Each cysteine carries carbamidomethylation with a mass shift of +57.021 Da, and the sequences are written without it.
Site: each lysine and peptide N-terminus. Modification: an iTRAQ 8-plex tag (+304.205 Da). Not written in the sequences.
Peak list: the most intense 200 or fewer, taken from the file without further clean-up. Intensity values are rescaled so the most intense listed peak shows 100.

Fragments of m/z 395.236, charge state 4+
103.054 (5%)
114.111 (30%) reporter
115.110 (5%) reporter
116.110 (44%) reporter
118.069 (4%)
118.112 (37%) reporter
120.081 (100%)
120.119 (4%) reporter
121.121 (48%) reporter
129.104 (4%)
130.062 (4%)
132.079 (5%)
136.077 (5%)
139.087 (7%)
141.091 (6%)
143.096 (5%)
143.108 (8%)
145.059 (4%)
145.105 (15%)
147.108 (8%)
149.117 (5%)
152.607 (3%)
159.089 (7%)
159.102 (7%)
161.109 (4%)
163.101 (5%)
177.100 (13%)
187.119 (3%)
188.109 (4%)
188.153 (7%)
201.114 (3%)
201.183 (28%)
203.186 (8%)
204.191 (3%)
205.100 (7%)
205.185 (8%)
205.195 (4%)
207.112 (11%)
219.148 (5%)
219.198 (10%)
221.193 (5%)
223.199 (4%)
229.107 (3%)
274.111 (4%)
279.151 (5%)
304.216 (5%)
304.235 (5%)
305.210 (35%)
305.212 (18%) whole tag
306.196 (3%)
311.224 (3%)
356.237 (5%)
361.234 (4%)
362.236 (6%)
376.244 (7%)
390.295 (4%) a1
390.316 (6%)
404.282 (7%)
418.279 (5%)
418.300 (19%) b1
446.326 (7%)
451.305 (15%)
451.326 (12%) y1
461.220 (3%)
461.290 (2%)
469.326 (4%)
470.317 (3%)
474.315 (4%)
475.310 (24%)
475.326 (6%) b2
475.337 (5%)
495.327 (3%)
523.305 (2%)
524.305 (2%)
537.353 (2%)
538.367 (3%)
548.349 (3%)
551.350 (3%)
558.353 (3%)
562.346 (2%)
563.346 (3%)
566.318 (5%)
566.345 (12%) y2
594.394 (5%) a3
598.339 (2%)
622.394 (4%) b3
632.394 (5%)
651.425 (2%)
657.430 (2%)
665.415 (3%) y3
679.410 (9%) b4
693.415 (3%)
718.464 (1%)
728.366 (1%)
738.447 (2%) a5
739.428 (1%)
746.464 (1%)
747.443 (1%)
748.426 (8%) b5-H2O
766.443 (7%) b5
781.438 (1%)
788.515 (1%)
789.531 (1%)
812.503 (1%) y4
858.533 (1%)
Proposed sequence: IGFGSFVDK
Chance of being right: 0.65
Lower-ranked matches: LGFGSFVDK, 0.20

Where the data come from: The sample comes from Felis catus. Recorded for this sample: time: 7 days post-infection. Digestion of the proteins employed trypsin. MS instrument: TripleTOF 5600.